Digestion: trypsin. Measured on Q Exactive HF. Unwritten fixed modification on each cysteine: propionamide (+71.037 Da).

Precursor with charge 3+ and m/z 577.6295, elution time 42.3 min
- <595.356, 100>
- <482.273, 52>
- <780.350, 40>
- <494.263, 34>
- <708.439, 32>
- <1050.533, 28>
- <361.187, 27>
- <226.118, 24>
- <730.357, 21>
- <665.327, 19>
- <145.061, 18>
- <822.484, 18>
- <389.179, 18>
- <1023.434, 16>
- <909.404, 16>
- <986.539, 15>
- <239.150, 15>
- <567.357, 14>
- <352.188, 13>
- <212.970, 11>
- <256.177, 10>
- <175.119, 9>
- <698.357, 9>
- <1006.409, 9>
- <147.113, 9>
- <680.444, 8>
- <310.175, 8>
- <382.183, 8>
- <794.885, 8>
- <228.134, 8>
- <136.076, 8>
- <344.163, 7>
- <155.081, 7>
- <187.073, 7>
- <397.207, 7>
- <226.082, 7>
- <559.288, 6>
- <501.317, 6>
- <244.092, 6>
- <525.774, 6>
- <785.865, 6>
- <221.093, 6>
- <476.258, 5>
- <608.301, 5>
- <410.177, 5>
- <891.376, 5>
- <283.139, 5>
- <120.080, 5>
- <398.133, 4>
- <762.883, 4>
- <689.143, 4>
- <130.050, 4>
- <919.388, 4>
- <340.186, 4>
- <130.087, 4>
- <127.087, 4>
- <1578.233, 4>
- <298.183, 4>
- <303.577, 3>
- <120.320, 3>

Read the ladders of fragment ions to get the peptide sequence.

The 3+ precursor ion, m/z 577.6295, has neutral mass 1729.867 Da.

y ions: C-terminus first, starting mass water plus a proton (19.018):
y1 147.113: +128.095 = K
y2 310.175: +163.062 = Y
y3 397.207: +87.032 = S
y4 494.263: +97.056 = P
y5 608.301: +114.038 = N
y6 665.327: +57.026 = G
y7 780.350: +115.023 = perhaps D
y8 909.404: +129.054 = E
y9 1023.434: +114.030 = N
From the last y ion to the intact peptide (MH+): 707.44 = a stretch of undetermined residues

b ions in order from the N-terminus, measured from a proton (1.007):
b2 256.177: +255.170 = a gap that could be R + V
b4 482.273: +226.096 = a gap that could be E + P
b5 595.356: +113.083 = L/I
b6 708.439: +113.083 = L/I
b7 822.484: +114.045 = N

Sequence with mass gaps: [gap 255.170][gap 226.096]LLNE[gap 115.023]GNPSYK. L = Leu or Ile.

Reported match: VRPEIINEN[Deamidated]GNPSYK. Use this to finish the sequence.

VR weighs 255.170, for the gap of 255.170.
PE weighs 226.095, for the gap of 226.096.
N[Deamidated] weighs 115.027, for the gap of 115.023.
Calculated mass 1729.864 Da; observed 1729.867 Da.

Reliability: very strong, 99%
Peak identities:
147.113	y1
310.175	y2
397.207	y3
494.263	y4
608.301	y5
665.327	y6
780.350	y7
909.404	y8
1023.434	y9
256.177	b2
482.273	b4
595.356	b5
298.183	b5++
708.439	b6
822.484	b7
476.258	b8++
130.087	y1-NH3
891.376	y8-H2O
1006.409	y9-NH3
239.150	b2-NH3
120.080	b2-NH3++
567.357	a5
680.444	a6
226.082	internal NE-H2O
228.134	internal IN
244.092	internal NE
340.186	internal PEI
136.076	immonium Y